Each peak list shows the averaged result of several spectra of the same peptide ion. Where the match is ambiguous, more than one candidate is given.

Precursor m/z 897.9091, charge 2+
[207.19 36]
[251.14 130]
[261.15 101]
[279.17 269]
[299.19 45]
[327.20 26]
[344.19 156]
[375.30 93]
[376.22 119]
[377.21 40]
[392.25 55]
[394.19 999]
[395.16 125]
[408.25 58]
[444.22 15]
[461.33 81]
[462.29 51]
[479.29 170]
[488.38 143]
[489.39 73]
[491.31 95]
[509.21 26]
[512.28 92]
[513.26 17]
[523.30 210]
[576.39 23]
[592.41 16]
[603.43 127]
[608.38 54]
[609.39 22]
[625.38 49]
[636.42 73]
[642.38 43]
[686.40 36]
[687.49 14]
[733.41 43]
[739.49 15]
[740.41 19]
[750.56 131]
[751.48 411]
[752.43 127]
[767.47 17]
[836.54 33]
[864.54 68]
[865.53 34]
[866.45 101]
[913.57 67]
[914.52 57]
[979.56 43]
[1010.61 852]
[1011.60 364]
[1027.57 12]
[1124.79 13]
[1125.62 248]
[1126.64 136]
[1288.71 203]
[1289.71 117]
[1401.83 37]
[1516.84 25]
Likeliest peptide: YDDLYDPYFDLDIK [99%]
Modifications: none | Formula: C85H115N15O28 | Share of listed intensity explained: 68% | Bond coverage: 10 of 13 | Stretches of unproven order: Y1-D2, D12-K14
Peaks accounted for:
394.19,b3
1010.61,y8
1011.60,y8 13C
279.17,b2
1125.62,y9
1288.71,y10
479.29,a4
488.38,y4
1126.64,y9 13C
750.56,y6
251.14,a2
603.43,y5
395.16,b3 13C
376.22,b3-H2O
1289.71,y10 13C
261.15,b2-H2O
375.30,y3
864.54,b7-H2O
913.57,y7
642.38,a5
733.41,y6-NH3
1401.83,y11
865.53,b7-H2O 13C
1516.84,y12
1027.57,b8-H2O

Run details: Source species: Zea mays. Which fragmentation method? HCD. Low-resolution MS/MS; allow 0.5 m/z on fragment masses.